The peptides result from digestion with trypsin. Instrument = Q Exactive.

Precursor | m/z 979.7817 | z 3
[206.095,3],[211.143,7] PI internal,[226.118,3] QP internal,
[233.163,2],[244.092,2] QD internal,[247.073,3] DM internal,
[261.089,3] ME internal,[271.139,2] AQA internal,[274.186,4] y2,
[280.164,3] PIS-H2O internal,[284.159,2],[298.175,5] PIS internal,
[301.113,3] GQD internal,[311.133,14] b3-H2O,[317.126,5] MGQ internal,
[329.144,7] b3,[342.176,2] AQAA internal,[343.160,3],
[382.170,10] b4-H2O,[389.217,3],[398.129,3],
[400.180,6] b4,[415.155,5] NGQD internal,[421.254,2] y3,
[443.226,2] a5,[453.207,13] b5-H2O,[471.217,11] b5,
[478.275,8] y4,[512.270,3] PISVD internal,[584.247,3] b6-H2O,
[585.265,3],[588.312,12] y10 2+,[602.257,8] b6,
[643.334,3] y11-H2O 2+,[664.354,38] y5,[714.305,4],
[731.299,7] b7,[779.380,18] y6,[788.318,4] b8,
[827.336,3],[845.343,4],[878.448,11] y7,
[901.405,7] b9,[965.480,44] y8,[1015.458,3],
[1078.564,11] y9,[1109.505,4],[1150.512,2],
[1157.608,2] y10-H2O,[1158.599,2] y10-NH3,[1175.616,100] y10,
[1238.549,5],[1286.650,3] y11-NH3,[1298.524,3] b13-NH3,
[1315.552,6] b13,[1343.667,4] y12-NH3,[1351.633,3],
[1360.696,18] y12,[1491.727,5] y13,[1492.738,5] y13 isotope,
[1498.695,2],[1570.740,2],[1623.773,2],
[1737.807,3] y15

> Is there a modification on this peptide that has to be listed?
No modifications to list.

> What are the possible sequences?
EAQAAMEGLNGQDMMGQPISVDWGFVR 0.99

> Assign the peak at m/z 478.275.
m/z 478.275 = y4; the last 4 residues (GFVR), charge 1+.

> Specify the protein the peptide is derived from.
RNA-binding protein 8A (RBM8A, A0A671W9X2), residues 126 to 152.

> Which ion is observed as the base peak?
The peak at m/z 1175.616 comes from y10, that is, the last 10 residues (PISVDWGFVR), charge 1+.